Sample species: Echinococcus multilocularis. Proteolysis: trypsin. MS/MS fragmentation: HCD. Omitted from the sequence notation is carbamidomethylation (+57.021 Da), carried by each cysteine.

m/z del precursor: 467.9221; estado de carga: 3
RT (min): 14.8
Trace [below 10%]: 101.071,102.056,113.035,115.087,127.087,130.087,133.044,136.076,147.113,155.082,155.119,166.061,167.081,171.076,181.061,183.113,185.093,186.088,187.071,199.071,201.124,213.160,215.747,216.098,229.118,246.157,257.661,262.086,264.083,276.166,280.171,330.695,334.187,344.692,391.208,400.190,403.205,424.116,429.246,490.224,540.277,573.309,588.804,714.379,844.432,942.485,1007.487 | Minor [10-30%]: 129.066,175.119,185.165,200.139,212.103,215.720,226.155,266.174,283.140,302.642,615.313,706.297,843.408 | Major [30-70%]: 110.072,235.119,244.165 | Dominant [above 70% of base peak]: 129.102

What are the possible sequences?
1. PKPHVEVGEGQPK (firm)

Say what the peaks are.
imm. Q at 101.071, imm. E at 102.056, imm. H at 110.072, y1-H2O at 129.102, y1-NH3 at 130.087, y1 at 147.113, b2 at 226.155, y2 at 244.165, b5 2+ at 280.171, int(GQP) at 283.140, int(PHV) at 334.187, b6 2+ at 344.692, y4 at 429.246, y10 2+ at 540.277, y11 2+ at 588.804, y6 at 615.313, y7 at 714.379, y9 at 942.485

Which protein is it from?
Nuclease sensitive element binding protein (EmuJ_000490500, A0A068Y5S9), residues 112 to 124.

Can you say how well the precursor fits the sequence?
Theoretical m/z = 467.9210, thus error = +2.3 ppm.